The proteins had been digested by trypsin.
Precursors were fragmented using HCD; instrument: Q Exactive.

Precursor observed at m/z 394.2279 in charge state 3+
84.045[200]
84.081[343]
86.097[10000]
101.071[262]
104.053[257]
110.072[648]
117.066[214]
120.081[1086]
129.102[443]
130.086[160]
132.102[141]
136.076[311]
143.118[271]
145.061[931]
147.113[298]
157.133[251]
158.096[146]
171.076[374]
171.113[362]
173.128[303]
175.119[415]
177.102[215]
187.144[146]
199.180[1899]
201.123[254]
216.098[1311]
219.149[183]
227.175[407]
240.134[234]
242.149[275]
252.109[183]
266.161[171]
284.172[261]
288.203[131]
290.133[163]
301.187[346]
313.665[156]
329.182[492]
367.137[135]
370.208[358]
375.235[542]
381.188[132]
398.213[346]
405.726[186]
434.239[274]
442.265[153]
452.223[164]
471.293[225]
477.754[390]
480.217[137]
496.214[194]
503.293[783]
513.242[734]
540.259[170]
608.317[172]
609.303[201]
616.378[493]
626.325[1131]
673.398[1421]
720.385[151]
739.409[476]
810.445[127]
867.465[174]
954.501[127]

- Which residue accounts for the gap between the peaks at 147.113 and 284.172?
  The interval measures 137.059 and matches histidine (H), residue mass 137.059.

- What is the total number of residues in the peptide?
  A total of 11 residues.

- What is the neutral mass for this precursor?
  In daltons, 1179.662, from (m/z − 1.00728) × 3.

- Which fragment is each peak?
  m/z 147.113: y1 +K
m/z 284.172: y2 +H
m/z 398.213: y3 +N
m/z 513.242: y4 +D
m/z 626.325: y5 +L
m/z 313.665: y5^2
m/z 739.409: y6 +L
m/z 370.208: y6^2
m/z 810.445: y7 +A
m/z 405.726: y7^2
m/z 867.465: y8 +G
m/z 434.239: y8^2
m/z 954.501: y9 +S
m/z 477.754: y9^2
m/z 227.175: b2 +LL
m/z 442.265: b5 +SGA
m/z 129.102: y1-H2O
m/z 130.086: y1-NH3
m/z 266.161: y2-H2O
m/z 381.188: y3-NH3
m/z 496.214: y4-NH3
m/z 608.317: y5-H2O
m/z 609.303: y5-NH3
m/z 199.180: a2
m/z 117.066: int(SG-CO)
m/z 145.061: int(SG)
m/z 173.128: int(LS-CO)
m/z 201.123: int(LS)
m/z 216.098: int(SGA)
m/z 242.149: int(GAL)
m/z 252.109: int(NH)
m/z 329.182: int(LSGA)
m/z 367.137: int(DNH)
m/z 480.217: int(LDNH)
m/z 84.081: Imm-K-NH3
m/z 86.097: Imm-L/I
m/z 110.072: Imm-H

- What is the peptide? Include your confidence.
  LLSGALLDNHK, probability 99%
Another precursor seems to contribute: LGLQSIR, charge 2, m/z 393.75; its peaks: b2 171.113, y1 175.119, y2 288.203, y3 375.235, y4 503.293, y5 616.378, y6 673.398